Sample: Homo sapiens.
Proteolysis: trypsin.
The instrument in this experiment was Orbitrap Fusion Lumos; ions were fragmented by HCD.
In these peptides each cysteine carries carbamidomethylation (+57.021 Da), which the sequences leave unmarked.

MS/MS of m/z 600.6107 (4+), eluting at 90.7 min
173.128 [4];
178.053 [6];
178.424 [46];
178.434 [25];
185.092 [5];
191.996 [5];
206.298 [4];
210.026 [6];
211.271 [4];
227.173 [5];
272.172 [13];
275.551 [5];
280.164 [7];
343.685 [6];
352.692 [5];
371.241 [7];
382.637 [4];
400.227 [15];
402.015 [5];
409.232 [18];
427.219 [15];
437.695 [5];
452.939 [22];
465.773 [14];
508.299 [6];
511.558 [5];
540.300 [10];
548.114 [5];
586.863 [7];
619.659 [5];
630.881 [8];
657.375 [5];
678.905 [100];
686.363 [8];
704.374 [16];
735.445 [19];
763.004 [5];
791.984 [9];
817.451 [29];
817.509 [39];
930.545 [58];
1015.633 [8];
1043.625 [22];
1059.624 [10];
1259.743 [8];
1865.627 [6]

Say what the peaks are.
272.172 [y2+ +PR], 371.241 [y3+ +V], 508.299 [y4+ +H], 817.509 [y7+ +PVL], 1059.624 [y9+ +EL], 586.863 [y10++ +L], 1259.743 [y11+ +S], 678.905 [y12++ +P], 452.939 [y12+++], 735.445 [y13++ +L], 791.984 [y14++ +I], 704.374 [b6+], 352.692 [b6++], 817.451 [b7+ +L], 409.232 [b7++], 930.545 [b8+ +I], 465.773 [b8++], 1043.625 [b9+ +L], 686.363 [b6-H2O+], 343.685 [b6-H2O++], 400.227 [b7-H2O++], 1015.633 [a9+], 185.092 [int(PS)], 227.173 [int(LI)], 427.219 [int(PSLE)], 540.300 [int(PSLEL)]

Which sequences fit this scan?
RVPSYTLILPSLELPVLHVPR
Probability: 0.99

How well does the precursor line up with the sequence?
Theory gives m/z 600.6098; the error is then +1.5 ppm.